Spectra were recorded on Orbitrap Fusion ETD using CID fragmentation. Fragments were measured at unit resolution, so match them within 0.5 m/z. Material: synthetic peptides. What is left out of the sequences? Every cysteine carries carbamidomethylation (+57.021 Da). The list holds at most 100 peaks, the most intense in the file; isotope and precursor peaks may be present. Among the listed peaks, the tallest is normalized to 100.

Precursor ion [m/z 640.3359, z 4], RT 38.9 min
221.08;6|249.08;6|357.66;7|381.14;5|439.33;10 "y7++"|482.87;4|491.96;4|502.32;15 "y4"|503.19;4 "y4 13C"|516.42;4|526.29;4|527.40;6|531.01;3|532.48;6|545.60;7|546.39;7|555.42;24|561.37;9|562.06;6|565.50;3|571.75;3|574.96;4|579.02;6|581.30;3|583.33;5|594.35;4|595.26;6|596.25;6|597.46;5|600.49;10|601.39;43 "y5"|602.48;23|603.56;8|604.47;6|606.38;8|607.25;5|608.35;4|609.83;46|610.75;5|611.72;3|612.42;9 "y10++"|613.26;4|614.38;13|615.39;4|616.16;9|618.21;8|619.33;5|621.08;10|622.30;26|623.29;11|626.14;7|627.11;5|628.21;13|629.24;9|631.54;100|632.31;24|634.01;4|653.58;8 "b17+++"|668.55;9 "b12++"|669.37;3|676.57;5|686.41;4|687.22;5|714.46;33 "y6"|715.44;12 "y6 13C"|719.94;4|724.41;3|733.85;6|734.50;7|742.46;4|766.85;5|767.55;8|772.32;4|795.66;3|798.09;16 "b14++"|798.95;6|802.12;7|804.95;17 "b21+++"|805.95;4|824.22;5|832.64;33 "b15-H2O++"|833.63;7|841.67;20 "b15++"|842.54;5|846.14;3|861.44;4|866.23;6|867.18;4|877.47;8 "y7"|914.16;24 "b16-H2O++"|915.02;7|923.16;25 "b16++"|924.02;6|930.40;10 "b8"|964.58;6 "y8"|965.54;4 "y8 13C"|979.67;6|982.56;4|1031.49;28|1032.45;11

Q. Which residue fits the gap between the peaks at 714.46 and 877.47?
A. The spacing comes out at 163.01. That corresponds to tyrosine (Y), residue mass 163.06.

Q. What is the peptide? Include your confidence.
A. IIHINTTHNSFGMQSYIVNQLK
Est. probability: 99%

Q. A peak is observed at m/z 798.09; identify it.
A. At m/z 798.09 the ion is b14++, which denotes the first 14 residues (IIHINTTHNSFGMQ), charge 2+.

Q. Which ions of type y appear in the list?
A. y4, y5, y6, y7, y8 and y10.

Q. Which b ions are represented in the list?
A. b8, b12, b14, b15, b16, b17 and b21.